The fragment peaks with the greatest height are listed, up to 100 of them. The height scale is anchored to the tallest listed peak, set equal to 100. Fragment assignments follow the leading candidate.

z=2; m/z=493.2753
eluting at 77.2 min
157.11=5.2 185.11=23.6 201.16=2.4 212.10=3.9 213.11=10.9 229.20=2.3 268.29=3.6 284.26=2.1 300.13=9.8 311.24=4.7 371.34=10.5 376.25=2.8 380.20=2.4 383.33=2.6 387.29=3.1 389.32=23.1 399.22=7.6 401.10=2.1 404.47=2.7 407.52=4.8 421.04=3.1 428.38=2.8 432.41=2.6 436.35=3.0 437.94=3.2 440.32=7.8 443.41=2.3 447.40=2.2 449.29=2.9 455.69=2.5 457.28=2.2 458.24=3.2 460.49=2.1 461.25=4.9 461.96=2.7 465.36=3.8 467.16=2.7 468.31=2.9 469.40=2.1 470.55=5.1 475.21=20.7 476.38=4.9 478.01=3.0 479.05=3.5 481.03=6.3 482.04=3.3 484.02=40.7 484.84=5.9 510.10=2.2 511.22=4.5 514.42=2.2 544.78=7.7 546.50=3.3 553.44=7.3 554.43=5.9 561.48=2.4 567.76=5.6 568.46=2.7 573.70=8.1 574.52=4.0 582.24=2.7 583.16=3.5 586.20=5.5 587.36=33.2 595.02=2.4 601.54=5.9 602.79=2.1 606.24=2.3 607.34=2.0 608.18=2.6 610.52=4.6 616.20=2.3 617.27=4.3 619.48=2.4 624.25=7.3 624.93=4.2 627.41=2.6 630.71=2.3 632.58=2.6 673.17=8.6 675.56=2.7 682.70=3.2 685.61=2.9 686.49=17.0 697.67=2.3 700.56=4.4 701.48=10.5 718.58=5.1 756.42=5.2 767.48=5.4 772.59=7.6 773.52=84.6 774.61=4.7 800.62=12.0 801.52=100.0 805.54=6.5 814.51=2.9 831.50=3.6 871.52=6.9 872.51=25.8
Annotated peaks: 212.10: y2 | 311.24: y3 | 440.32: y4 | 587.36: y5 | 686.49: y6 | 801.52: y7 | 872.51: y8 | 185.11: b2 | 300.13: b3 | 399.22: b4 | 831.50: b8 | 756.42: b7-H2O | 371.34: a4 | 484.02: prec-H2O^2
Match: IADVFEVGK[+8.0142]
ID confidence: very strong, 99%
Next best: none in contention
Elemental formula: C39[13C]6H72N8[15N]2O14; Precursor mass error: -1.1 ppm; Share of listed intensity explained: 39%; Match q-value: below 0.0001; Protein match: Phage cI-like repressor (NWMN_1921, A0A0H3KDZ7); Protein positions: 56-64; Protein's organism: Staphylococcus aureus; Measured neutral mass: 984.536 Da

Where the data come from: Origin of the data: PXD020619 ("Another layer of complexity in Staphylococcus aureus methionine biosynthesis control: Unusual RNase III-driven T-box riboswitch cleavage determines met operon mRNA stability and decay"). The sample material stems from Staphylococcus aureus subsp. aureus str. Newman. The digestion used trypsin. Fragmentation was carried out by CID. Low-resolution MS/MS; allow 0.5 m/z on fragment masses.